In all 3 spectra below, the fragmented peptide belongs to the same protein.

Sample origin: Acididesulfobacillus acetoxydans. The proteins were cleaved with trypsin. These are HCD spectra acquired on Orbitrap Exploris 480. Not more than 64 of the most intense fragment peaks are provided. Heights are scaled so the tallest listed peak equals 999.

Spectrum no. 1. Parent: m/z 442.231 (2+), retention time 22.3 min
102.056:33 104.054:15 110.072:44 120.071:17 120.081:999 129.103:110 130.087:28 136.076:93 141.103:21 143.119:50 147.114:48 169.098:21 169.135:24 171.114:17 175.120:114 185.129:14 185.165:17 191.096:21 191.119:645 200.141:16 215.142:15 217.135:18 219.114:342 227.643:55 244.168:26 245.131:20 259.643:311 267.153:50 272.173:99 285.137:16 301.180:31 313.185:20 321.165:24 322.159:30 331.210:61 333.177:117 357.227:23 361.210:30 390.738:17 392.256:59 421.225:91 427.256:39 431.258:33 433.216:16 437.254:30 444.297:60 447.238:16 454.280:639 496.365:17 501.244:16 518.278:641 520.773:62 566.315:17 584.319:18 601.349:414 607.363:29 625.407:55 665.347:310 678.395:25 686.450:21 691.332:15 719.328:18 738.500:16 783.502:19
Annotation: {"immonium M": 104.05, "immonium F": 120.08, "y1": 175.12, "a2": 191.12, "internal FP-CO": 217.14, "b2": 219.11, "y4-CH4SO++": 227.64, "internal FP": 245.13, "y4++": 259.64, "y5-CH4SO++": 301.18, "y2": 322.16, "y5++": 333.18, "y3-CH4SO": 357.23, "y3": 421.23, "y4-CH4SO": 454.28, "y4": 518.28, "y5-CH4SO": 601.35, "y5": 665.35, "b6-H2O": 691.33}
Possible peptides:
- AFFPVM[Oxidation]R	99%

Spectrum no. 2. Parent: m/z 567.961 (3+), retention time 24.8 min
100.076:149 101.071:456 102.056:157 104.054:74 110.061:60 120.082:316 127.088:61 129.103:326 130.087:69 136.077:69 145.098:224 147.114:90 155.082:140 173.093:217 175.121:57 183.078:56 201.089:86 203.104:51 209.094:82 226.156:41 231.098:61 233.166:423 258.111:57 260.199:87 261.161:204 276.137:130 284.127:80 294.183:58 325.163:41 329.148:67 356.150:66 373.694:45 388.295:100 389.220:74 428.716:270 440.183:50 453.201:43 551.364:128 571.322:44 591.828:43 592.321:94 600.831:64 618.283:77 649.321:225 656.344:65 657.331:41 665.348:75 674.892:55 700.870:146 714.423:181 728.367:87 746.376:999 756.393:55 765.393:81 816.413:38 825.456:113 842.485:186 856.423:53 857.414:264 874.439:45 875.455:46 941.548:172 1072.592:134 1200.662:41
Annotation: {"immonium Q": 101.07, "immonium E": 102.06, "immonium M": 104.05, "y1-H2O": 129.10, "y1-NH3": 130.09, "immonium Y": 136.08, "a2": 145.10, "y1": 147.11, "b2-H2O": 155.08, "b2": 173.09, "y2": 260.20, "b3-H2O": 284.13, "internal AEQ": 329.15, "y3": 388.30, "y4": 551.36, "y9-NH3++": 592.32, "y9++": 600.83, "y10-H2O++": 656.34, "y10++": 665.35, "y11++": 700.87, "y5": 714.42, "y12-H2O++": 756.39, "y12++": 765.39, "y6-NH3": 825.46, "y6": 842.49, "y7": 941.55, "y8": 1072.59, "y9": 1200.66}
Possible peptides:
- ATEAEQMVQYYKLK	99%

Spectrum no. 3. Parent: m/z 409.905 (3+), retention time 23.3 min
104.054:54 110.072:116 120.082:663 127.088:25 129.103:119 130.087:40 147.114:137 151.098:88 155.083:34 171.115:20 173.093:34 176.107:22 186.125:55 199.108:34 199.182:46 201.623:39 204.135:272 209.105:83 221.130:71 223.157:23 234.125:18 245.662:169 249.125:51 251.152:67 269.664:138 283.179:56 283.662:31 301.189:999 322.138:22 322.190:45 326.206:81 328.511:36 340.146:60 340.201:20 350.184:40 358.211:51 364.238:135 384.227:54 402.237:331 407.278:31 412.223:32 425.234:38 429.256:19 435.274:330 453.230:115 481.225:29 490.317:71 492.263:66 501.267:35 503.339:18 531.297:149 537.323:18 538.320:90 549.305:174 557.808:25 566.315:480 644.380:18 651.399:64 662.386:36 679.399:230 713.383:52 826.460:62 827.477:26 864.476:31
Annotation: {"immonium M": 104.05, "immonium H": 110.07, "immonium F": 120.08, "internal PG-CO": 127.09, "y1-H2O": 129.10, "y1-NH3": 130.09, "y1": 147.11, "y3++": 151.10, "internal PG": 155.08, "internal TP-CO": 171.12, "y2-H2O": 186.13, "internal TP": 199.11, "a2": 199.18, "y4++": 201.62, "y2": 204.14, "internal HA": 209.11, "internal FT-CO": 221.13, "internal LH-CO": 223.16, "internal FT": 249.13, "internal LH": 251.15, "y3-H2O": 283.18, "b5++": 283.66, "y3": 301.19, "internal LHA": 322.19, "internal HAM": 340.15, "b6++": 340.20, "b3": 364.24, "y4-H2O": 384.23, "y4": 402.24, "a4": 407.28, "b4": 435.27, "internal LHAM": 453.23, "y9-H2O++": 492.26, "y9++": 501.27, "y5-H2O": 531.30, "a5": 538.32, "y5": 549.31, "y10++": 557.81, "b5": 566.32, "y6-H2O": 644.38, "y6": 662.39, "b6": 679.40, "b7": 826.46, "y8": 864.48}
Possible peptides:
- LLHAMIFTPGK	99%

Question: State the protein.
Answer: Methylenetetrahydrofolate reductase (DEACI_0514, A0A8S0X389).

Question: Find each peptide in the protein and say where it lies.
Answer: ATEAEQMVQYYKLK (173-186), LLHAMIFTPGK (367-377), AFFPVMR (378-384).

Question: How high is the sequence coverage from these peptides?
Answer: The covered part amounts to 32 of 517 residues (6%).